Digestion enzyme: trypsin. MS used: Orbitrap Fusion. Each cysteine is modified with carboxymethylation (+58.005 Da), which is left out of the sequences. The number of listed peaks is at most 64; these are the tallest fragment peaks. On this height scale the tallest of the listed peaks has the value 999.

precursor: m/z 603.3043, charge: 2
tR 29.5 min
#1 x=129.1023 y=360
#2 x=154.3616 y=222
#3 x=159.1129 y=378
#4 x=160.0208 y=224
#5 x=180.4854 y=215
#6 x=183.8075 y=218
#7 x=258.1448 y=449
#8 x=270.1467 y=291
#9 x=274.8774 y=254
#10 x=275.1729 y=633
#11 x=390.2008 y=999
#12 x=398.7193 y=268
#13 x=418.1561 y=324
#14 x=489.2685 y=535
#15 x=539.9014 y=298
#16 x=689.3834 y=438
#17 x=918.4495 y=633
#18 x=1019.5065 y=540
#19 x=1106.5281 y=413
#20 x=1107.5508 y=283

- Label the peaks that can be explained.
  275.1729 is y2 +QK; 390.2008 is y3 +D; 489.2685 is y4 +V; 689.3834 is y6 +SL; 918.4495 is y8 +ND; 1019.5065 is y9 +T; 1106.5281 is y10 +S; 129.1023 is y1-H2O; 258.1448 is y2-NH3; 270.1467 is b3-H2O; 159.1129 is a2; 418.1561 is internal-STND

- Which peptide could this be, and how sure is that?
  VSTNDSLVDQK
ID confidence: 99%

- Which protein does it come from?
  BEN domain-containing protein (MEDL_16168, A0A8S3R395), residues 563 to 573 (shared; other genes: 2).

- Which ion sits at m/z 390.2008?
  That peak, m/z 390.2008, is y3: the last 3 residues (DQK), charge 1+.

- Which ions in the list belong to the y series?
  y2, y3, y4, y6, y8, y9 and y10.